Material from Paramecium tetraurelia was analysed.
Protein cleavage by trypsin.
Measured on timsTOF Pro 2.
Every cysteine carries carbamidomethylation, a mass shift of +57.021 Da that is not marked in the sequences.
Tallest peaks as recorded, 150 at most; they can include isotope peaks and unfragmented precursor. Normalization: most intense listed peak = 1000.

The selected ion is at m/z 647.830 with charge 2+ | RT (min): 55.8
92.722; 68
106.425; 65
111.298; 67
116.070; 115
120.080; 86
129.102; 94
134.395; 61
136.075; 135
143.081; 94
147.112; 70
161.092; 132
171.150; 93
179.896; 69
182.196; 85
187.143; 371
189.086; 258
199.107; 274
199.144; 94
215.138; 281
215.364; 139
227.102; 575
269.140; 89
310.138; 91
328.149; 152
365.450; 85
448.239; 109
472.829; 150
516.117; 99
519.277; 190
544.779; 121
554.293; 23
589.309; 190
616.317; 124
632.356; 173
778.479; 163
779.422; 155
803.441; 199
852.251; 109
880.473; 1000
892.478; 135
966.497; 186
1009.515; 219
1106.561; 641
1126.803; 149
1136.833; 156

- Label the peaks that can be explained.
  880.473: y8, 1106.561: y10, 189.086: b2, 1009.515: y9, 519.277: y5, 632.356: y6, 779.422: y7, 328.149: TPE internal, 161.092: a2, 544.779: y10-18^2, 448.239: y4, 129.102: y1-18, 310.138: TPE-18 internal, 120.080: immonium F, 147.112: y1

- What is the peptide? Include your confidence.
  STPETFLADVSK (99%)